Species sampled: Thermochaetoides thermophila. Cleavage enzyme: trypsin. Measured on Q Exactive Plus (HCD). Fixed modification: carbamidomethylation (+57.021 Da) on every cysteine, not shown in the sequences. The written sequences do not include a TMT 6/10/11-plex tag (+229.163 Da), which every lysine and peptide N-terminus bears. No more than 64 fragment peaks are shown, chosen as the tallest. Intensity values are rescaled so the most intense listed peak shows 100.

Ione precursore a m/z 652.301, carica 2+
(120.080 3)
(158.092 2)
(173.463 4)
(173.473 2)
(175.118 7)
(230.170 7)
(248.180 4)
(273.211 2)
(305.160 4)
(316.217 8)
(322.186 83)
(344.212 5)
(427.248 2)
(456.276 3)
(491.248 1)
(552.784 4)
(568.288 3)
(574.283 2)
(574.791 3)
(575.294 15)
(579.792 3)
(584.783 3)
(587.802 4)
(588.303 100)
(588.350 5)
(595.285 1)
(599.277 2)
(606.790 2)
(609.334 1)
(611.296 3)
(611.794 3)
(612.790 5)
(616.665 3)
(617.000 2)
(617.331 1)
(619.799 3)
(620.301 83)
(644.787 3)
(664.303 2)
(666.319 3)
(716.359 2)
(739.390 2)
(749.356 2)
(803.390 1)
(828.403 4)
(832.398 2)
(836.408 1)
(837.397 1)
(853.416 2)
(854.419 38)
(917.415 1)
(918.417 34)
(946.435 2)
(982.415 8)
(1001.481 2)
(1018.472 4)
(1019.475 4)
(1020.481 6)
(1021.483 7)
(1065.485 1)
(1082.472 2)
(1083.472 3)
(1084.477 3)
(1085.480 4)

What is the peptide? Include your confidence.
NM[Oxidation]M[Oxidation]AASDFR
Estimated probability: 99%
Other possibilities: none found

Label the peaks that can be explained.
immonium F (120.080) | y1-17 (158.092) | y1 (175.118) | tag ion (230.170) | y2-17 (305.160) | a1 (316.217) | y2 (322.186) | b1 (344.212) | b2-64 (427.248) | b2 (491.248) | b3-64 (574.283) | y5 (595.285) | prec-64^2 (620.301) | y6 (666.319) | b5-64 (716.359) | y7-64 (749.356) | b6-64 (803.390) | b7-64 (918.417) | b7 (982.415) | b8-64 (1065.485)

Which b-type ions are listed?
b1, b2 and b7.

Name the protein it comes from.
Tubulin beta chain (CTHT_0041050, G0SA54, Chaetomium thermophilum), residues 298 to 306.

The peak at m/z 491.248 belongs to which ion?
The peak at m/z 491.248 is b2: the first 2 residues (NM), charge 1+.